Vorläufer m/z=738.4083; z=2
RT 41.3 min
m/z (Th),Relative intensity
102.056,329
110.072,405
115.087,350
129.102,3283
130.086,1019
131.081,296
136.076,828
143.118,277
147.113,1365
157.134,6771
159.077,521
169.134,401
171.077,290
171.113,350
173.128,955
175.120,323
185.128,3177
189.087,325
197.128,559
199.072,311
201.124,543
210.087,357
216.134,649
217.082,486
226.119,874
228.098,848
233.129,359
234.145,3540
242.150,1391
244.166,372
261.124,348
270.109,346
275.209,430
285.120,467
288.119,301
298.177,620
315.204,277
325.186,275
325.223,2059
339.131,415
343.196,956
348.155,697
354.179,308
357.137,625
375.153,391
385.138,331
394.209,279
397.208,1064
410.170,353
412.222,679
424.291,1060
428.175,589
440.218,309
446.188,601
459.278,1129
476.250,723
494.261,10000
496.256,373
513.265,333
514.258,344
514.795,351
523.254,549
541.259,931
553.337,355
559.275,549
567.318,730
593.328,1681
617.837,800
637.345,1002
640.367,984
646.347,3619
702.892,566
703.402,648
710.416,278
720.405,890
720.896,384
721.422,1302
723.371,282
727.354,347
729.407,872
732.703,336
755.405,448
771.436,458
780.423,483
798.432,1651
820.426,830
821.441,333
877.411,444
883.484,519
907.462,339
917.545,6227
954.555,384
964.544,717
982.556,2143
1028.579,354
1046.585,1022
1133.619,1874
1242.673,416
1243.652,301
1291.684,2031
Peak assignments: y1 +K at 147.113; y2 +S at 234.145; y3 +Y at 397.208; y4 +P at 494.261; y5 +V at 593.328; y6 +K at 721.422; y8 +PV at 917.545; y8++ at 459.278; y9 +E at 1046.585; y10 +S at 1133.619; y10++ at 567.318; y11++ +T at 617.837; y12 +G at 1291.684; y12++ at 646.347; y13++ +I at 702.892; b2 +AI at 185.128; b3 +G at 242.150; b4 +T at 343.196; b6 +SE at 559.275; b9 +PVK at 883.484; b10 +V at 982.556; b12 +PY at 1242.673; y1-H2O at 129.102; y1-NH3 at 130.086; y2-H2O at 216.134; y4-H2O at 476.250; y9-H2O at 1028.579; y9-H2O++ at 514.795; y12-H2O++ at 637.345; b4-H2O at 325.186; b5-H2O at 412.222; b6-H2O at 541.259; b10-H2O at 964.544; a2 at 157.134; a4 at 315.204; a10 at 954.555; p-H2O++ at 729.407; internal GT-CO at 131.081; internal IG-CO at 143.118; internal GT at 159.077; internal PV-CO at 169.134; internal TS-H2O at 171.077; internal IG at 171.113; internal TS at 189.087; internal PV at 197.128; internal SE-H2O at 199.072; internal SE at 217.082; internal PY-CO at 233.129; internal PY at 261.124; internal PVK at 325.223; internal PYS at 348.155; internal GTSE at 375.153; internal PVKV at 424.291; immonium E at 102.056; immonium Y at 136.076
Ranked matches: {"AIGTSEPVKVPYSK": "very strong, 99%"}
Modified residues: none; Formula: C67H110N16O21; Error: -0.7 ppm; Intensity explained: 77%; Bonds covered: 12 of 13; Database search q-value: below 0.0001; Order not shown by the fragments: P7-V8

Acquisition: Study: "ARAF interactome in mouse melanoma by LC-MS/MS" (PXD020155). Sample: Mus musculus. Conditions of this sample: strain: NRAS-mutated mouse melanoma cells; material: cultured melanoma cells; medium: HAM F-12 with 10% fetal bovine serum; extract: anti-ARAF immunoprecipitation, on-bead tryptic digest. Proteins were digested with trypsin. Instrument: Q Exactive HF-X; fragmentation: HCD.